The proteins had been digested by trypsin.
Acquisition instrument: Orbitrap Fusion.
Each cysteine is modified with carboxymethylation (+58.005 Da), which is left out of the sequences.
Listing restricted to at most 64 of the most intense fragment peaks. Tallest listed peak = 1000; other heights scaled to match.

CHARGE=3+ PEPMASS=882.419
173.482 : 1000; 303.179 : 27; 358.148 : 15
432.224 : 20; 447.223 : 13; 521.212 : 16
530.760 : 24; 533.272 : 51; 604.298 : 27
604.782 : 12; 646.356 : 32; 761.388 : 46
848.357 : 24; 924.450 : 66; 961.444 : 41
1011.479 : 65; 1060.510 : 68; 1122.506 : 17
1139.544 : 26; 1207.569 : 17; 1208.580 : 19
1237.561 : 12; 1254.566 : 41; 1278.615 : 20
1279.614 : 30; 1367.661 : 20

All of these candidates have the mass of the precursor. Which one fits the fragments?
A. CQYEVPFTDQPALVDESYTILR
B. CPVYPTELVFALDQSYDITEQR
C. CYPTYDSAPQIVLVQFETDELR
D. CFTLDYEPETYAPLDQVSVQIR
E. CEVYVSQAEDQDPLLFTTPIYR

Option B.

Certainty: 0.99
Peak annotations: y2+ (303.179) | b3+ (358.148) | y3+ (432.224) | b4+ (521.212) | y4+ (533.272) | y5+ (646.356) | y6+ (761.388) | b7+ (848.357) | y7+ (924.450) | b8+ (961.444) | y8+ (1011.479) | b9+ (1060.510) | y9-NH3+ (1122.506) | y9+ (1139.544) | b10+ (1207.569) | b10+ isotope (1208.580) | y10-NH3+ (1237.561) | y10+ (1254.566) | b11+ (1278.615) | b11+ isotope (1279.614) | y11+ (1367.661)